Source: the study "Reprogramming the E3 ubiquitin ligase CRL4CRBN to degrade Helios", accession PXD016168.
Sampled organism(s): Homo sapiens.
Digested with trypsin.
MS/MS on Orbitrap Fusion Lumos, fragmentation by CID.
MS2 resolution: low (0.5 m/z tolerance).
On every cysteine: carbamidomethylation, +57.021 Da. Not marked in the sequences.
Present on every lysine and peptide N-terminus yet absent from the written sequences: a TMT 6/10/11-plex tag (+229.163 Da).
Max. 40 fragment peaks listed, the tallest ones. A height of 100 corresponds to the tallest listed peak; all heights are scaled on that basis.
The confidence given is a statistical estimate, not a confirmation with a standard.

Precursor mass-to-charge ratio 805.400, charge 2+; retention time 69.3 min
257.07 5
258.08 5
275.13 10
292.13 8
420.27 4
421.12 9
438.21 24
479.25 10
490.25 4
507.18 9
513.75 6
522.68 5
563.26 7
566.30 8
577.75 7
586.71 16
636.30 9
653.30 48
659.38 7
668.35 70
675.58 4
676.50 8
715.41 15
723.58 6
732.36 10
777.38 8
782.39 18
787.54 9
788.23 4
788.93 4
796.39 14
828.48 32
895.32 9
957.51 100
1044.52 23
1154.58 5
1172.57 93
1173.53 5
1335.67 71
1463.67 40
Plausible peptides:
1) INEELESQYQQ - near certain
Theoretical neutral mass: 1608.7834 Da; Explained intensity: 72%; Bonds covered: 7 of 10; Source protein: Small acidic protein (SMAP, O00193); Protein positions: 76-86; Species: Homo sapiens; Measured neutral mass: 1608.785 Da; Termini: one end was not made by the enzyme; Residues whose order the peaks leave open: I1-E4
Peak identities:
  257.07 y2-H2O
  275.13 y2
  420.27 y3-H2O
  421.12 y3-NH3
  438.21 y3
  566.30 y4
  636.30 y5-NH3
  653.30 y5
  715.41 b4
  782.39 y6
  796.39 precursor-H2O²⁺
  828.48 b5
  895.32 y7
  957.51 b6
  1044.52 b7
  1154.58 b8-H2O
  1172.57 b8
  1173.53 b8 M+1
  1335.67 b9
  1463.67 b10